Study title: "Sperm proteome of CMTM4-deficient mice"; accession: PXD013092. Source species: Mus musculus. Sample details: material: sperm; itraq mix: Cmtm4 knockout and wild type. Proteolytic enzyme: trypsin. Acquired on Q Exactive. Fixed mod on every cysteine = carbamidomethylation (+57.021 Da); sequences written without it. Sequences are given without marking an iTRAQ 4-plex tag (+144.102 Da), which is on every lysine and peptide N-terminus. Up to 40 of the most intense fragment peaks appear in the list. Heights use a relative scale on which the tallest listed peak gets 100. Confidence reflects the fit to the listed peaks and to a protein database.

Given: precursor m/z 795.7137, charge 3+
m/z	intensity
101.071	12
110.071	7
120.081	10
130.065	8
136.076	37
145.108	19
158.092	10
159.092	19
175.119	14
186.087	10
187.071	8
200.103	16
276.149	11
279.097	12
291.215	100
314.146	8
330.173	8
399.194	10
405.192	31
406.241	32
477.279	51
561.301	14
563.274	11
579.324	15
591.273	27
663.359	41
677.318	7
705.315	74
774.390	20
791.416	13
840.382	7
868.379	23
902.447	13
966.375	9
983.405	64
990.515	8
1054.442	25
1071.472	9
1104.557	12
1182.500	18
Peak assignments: 291.215 = y1 +K, 406.241 = y2 +D, 477.279 = y3 +A, 663.359 = y4 +W, 791.416 = y5 +Q, 990.515 = y7 +AQ, 1104.557 = y8 +N, 276.149 = b1 +M, 405.192 = b2 +E, 591.273 = b3 +W, 705.315 = b4 +N, 868.379 = b5 +Y, 983.405 = b6 +D, 1054.442 = b7 +A, 1182.500 = b8 +Q, 774.390 = y5-NH3, 902.447 = y6-NH3, 966.375 = b6-NH3, 563.274 = a3, 677.318 = a4, 840.382 = a5, 158.092 = int(NA-CO), 186.087 = int(NA), 187.071 = int(DA), 200.103 = int(AQ), 279.097 = int(YD), 314.146 = int(NAQ), 101.071 = imm Q, 136.076 = imm Y, 159.092 = imm W, 145.108 = intact tag
Best candidate: MEWNYDAQVNAQQWADK 99%
Modified residues: only the fixed ones
Elemental formula: C100[13C]6H153N27[15N]2O32S
Calculated monoisotopic mass: 2384.1099 Da
Precursor mass error: +3.9 ppm
Matched intensity: 89%
Cleavages seen: 15 of 16
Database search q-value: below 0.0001
Observed mass: 2384.119 Da
Order taken from the database: A11-Q12